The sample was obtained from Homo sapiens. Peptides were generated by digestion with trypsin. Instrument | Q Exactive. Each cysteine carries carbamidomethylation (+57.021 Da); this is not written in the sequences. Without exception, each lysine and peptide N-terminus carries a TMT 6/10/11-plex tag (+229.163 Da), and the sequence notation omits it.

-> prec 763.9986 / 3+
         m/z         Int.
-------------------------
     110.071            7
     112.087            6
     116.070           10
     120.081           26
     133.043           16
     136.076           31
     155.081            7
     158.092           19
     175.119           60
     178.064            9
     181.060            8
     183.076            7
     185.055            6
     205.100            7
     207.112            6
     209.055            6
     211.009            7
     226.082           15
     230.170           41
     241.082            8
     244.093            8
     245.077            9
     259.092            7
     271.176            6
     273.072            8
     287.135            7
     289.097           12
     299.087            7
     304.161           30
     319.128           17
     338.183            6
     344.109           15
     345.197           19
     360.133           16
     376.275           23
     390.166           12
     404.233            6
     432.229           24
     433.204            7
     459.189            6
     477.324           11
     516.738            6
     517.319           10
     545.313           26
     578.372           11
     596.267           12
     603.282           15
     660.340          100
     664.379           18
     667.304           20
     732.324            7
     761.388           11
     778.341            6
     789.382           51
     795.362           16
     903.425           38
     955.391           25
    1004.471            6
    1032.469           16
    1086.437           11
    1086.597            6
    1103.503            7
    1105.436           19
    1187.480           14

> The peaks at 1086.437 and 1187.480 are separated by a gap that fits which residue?
Gap: 101.043 | Match: threonine (T) | Residue mass: 101.048

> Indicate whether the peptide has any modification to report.
Nope.

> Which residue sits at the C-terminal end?
Arginine, written R.

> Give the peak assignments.
y1 +R 175.119, y2 +E 304.161, y3 +E 433.204, y4 +Y 596.267, y5 +A 667.304, y6 +Q 795.362, y7 +C 955.391, y8 +M 1086.437, y9 +T 1187.480, b1 +D 345.197, b2 +S 432.229, b3 +L 545.313, b4 +D 660.340, b5 +E 789.382, b6 +N 903.425, b7 +E 1032.469, b8 +A 1103.503, y1-NH3 158.092, y2-NH3 287.135, y6-NH3 778.341, a2 404.233, a3 517.319, a5 761.388, a7 1004.471, int(EN-H2O) 226.082, int(EE-H2O) 241.082, int(EN) 244.093, int(DE) 245.077, int(EE) 259.092, int(CQ) 289.097, int(CQA) 360.133, imm. R-NH3 112.087, imm. C(cam) 133.043, imm. Y 136.076, intact tag 230.170

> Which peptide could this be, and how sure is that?
* DSLDENEATMCQAYEER	99%